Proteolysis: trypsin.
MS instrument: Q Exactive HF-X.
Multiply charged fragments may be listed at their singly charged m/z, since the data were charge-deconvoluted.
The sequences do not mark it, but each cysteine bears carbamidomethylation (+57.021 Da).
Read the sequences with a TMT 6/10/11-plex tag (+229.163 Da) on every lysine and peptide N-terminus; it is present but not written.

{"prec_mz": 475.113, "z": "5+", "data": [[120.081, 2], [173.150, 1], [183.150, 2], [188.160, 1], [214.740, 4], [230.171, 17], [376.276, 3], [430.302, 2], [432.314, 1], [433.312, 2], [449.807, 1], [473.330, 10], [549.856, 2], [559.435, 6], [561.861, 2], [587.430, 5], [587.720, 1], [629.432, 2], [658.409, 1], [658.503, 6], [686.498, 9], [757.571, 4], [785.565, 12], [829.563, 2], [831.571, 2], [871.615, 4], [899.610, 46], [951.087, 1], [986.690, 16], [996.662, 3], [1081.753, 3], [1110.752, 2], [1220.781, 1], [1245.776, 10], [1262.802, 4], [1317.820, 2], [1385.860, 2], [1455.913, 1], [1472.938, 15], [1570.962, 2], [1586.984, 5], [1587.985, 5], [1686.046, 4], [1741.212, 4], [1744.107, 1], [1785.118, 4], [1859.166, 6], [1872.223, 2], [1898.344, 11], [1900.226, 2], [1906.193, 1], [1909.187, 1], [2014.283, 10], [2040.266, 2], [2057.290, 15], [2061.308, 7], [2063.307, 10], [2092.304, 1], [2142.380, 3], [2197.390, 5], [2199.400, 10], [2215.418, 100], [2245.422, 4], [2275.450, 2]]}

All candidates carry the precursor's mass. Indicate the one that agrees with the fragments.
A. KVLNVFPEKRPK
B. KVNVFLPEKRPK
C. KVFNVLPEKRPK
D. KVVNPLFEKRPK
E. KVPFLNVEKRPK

Answer: D

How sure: confident
Fragment annotation:
y1: 376.28
y2: 473.33
y3: 629.43
y4: 986.69
y6: 1262.80
y8: 1472.94
y9: 1586.98
y10: 1686.05
y11: 1785.12
b1: 587.43
b2: 686.50
b3: 785.57
b4: 899.61
b5: 996.66
b8: 1385.86
y5-NH3^2+: 549.86
y6-NH3: 1245.78
y8-NH3: 1455.91
a1: 559.44
a2: 658.50
a3: 757.57
a4: 871.62
immonium F: 120.08
tag ion: 230.17
y9 isotope: 1587.99